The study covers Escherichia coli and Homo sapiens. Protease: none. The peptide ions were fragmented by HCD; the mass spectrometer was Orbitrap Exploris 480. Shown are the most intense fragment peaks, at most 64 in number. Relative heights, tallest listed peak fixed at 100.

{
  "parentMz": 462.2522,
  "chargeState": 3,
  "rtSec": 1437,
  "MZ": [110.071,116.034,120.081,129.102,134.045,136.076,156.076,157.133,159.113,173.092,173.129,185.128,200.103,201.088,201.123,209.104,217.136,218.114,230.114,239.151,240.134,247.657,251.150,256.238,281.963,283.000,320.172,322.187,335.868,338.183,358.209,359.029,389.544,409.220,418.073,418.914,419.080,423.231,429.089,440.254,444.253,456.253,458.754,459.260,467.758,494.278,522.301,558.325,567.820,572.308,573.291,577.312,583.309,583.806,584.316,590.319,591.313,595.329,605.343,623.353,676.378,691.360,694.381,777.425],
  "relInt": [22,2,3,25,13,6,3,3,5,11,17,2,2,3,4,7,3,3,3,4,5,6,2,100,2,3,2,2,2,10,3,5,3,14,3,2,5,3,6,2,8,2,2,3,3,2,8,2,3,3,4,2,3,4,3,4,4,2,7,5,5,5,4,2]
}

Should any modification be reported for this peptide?
No, none to report.

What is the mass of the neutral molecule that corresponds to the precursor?
It is 1383.735 Da, since (m/z − 1.00728) × 3 gives that value.

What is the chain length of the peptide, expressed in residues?
A total of 13 residues.

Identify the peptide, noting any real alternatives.
1. TVHAITATQKTVD | firm, 99%

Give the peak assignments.
110.071 = imm H, 116.034 = y1-H2O, 134.045 = y1, 173.129 = a2, 201.123 = b2, 320.172 = b3-H2O, 322.187 = internal-HAI, 338.183 = b3, 358.209 = internal-TQK, 409.220 = b4, 456.253 = precursor-H2O 3+, 522.301 = b5, 567.820 = b11-H2O 2+, 572.308 = y5-H2O, 573.291 = y5-NH3, 583.806 = y11-H2O 2+, 590.319 = y5, 605.343 = b6-H2O, 623.353 = b6, 676.378 = b7-H2O, 691.360 = y6, 694.381 = b7, 777.425 = b8-H2O